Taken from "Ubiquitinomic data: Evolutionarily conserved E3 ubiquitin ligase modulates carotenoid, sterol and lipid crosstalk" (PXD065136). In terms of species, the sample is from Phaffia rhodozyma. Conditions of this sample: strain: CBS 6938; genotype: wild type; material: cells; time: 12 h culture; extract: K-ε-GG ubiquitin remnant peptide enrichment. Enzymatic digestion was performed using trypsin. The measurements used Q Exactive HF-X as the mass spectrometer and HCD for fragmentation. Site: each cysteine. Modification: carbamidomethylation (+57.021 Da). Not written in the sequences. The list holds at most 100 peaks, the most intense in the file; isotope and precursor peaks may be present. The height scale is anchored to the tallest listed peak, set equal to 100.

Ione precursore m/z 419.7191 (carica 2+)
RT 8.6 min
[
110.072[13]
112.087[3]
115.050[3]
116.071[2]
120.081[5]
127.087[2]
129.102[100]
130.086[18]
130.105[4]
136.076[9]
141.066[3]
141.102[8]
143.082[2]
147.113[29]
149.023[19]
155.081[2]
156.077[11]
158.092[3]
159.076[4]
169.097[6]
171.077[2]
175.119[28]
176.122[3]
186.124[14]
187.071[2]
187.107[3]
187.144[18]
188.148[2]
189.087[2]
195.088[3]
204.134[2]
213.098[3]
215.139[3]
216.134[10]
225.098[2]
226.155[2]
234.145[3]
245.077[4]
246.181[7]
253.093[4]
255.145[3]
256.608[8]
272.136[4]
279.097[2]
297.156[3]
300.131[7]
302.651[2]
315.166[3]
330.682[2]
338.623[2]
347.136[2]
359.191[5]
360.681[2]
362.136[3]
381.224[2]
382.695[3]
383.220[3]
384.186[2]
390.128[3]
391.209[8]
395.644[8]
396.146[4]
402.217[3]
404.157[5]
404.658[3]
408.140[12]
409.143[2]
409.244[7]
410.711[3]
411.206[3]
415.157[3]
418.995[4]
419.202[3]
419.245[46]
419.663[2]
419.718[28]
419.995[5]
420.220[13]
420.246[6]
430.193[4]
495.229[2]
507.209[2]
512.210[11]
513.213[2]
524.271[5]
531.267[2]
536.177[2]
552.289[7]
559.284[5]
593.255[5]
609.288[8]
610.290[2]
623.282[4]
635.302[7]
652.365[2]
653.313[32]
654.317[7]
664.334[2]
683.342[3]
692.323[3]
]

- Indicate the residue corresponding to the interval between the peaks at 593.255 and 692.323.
  Gap: 99.068 | Match: valine (V) | Residue mass: 99.068

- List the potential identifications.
  GKEDYVK
Match confidence: 99%

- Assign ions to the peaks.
  y1-H2O = 129.102, y1-NH3 = 130.086, y1-H2O 13C = 130.105, imm Y = 136.076, y1 = 147.113, b2-NH3 = 169.097, b2 = 186.124, y2 = 246.181, b3-H2O = 297.156, b3 = 315.166, y6-NH3²⁺ = 382.695, int EDY-H2O = 390.128, y6²⁺ = 391.209, int EDY = 408.140, int EDY 13C = 409.143, y3 = 409.244, prec-H2O²⁺ = 410.711, prec-NH3²⁺ = 411.206, prec²⁺ = 419.718, prec²⁺ 13C = 420.220, b4 = 430.193, int EDYV = 507.209, y4 = 524.271, b5 = 593.255, y5-H2O = 635.302, y5 = 653.313, y5 13C = 654.317, a6 = 664.334, b6 = 692.323